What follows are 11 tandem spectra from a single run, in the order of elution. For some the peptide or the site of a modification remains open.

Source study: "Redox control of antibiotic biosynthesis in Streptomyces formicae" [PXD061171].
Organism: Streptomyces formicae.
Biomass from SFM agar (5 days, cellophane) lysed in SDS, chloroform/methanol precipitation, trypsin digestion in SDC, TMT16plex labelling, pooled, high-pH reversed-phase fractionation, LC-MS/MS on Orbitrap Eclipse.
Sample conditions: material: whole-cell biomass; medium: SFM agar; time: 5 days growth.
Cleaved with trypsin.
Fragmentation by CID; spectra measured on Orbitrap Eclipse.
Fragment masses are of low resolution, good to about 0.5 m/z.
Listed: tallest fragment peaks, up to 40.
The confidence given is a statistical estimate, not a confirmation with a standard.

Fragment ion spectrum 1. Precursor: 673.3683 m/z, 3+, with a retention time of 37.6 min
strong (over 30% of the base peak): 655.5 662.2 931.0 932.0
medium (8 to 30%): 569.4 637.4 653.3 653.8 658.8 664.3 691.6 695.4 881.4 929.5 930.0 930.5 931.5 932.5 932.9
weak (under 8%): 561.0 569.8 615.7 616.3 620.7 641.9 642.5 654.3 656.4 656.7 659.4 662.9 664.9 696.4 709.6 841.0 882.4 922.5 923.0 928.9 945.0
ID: (+304.21)-K(+304.21)REDADTAANYR
Confidence: possible, 60%
Identified fragments:
ion	m/z
b4++	569.4
b6-H2O++	653.3
b6++	662.2
y6	695.4
y6 13C	696.4
a1	709.6
b10++	841.0
y8	881.4
y8 13C	882.4
b11++	922.5

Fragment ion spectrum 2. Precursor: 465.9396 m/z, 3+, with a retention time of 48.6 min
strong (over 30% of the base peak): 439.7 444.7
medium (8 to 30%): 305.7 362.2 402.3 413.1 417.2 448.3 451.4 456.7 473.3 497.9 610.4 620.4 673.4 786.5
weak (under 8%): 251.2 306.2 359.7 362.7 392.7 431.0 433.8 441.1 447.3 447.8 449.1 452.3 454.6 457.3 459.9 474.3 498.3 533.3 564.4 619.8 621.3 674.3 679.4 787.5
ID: no reliable match

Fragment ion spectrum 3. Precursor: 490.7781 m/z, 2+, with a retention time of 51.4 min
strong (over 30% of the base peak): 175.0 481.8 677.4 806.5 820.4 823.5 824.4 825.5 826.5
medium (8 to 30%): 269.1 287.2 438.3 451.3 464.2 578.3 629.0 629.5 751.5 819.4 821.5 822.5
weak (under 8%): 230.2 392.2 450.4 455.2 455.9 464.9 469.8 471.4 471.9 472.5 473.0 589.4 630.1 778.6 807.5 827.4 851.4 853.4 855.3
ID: no peptide assigned

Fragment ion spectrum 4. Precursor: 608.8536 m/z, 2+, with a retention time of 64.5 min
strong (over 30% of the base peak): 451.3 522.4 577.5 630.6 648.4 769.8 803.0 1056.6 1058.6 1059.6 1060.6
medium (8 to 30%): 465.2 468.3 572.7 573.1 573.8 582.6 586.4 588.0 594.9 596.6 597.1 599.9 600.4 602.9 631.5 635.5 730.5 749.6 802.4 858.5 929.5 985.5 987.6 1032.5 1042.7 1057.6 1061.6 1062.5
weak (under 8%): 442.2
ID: (+304.21)-YYVQALR
Confidence: probable, 90%
Identified fragments:
ion	m/z
b1	468.3
y5	586.4
precursor-H2O++	599.9
b3	730.5
y6	749.6
b4	858.5
b5	929.5
b6	1042.7

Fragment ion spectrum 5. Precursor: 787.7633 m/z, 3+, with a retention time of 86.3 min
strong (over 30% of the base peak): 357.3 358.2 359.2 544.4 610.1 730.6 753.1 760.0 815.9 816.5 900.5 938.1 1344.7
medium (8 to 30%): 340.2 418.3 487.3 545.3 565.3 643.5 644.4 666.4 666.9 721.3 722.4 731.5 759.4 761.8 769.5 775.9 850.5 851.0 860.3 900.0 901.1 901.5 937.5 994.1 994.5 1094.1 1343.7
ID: unidentified

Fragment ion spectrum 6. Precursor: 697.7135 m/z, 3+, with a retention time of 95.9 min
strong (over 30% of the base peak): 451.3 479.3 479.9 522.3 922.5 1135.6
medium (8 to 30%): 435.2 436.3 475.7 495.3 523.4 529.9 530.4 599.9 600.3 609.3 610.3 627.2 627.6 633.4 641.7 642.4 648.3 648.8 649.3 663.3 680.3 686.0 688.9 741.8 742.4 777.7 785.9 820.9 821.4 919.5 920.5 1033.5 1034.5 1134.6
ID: no confident match

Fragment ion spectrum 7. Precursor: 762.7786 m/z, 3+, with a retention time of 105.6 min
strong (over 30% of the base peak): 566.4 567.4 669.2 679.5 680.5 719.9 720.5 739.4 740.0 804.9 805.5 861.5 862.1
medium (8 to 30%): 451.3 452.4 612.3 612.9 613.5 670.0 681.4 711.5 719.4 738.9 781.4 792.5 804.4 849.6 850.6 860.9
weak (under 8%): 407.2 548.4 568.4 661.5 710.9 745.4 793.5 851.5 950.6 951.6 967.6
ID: (+304.21)-ATYAALAQELTGIIDK(+304.21)
Confidence: probable, 90%
Identified fragments:
ion	m/z
y1	451.3
y1 13C	452.4
y2	566.4
y2 13C	567.4
b9++ or a3	612.3
b10++	669.2
y3	679.5
b4	711.5
b11++	719.9
b12-H2O++	738.9
y4	792.5
b13++	804.9
y5	849.6
b14++	861.5
y6	950.6

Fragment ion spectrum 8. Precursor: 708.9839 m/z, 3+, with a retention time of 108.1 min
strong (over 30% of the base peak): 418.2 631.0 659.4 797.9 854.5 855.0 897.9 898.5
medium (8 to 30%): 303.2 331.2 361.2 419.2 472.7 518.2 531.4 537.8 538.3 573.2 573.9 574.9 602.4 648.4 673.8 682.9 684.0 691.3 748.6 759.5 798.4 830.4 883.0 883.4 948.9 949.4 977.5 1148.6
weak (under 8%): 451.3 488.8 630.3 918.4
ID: no confident match

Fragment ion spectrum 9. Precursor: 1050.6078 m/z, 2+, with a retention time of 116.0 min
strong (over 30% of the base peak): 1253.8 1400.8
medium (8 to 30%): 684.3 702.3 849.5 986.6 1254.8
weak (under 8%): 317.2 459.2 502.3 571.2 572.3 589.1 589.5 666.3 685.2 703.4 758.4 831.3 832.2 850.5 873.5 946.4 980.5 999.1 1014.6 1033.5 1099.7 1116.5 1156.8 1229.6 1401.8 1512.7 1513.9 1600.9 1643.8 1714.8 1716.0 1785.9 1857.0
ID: no confident match

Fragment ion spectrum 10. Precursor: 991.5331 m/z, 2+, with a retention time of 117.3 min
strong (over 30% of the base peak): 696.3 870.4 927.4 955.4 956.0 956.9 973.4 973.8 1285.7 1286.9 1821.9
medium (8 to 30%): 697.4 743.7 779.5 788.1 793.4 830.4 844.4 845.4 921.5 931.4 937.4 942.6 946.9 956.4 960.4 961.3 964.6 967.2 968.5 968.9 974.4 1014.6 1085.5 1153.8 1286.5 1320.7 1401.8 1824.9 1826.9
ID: no reliable match

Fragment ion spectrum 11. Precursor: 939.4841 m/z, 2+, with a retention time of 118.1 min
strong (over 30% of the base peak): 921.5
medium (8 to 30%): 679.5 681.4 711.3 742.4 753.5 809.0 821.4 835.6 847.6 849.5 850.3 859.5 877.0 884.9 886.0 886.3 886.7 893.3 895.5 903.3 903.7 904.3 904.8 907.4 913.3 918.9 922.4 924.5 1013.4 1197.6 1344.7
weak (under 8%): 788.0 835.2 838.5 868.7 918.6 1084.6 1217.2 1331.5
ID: none found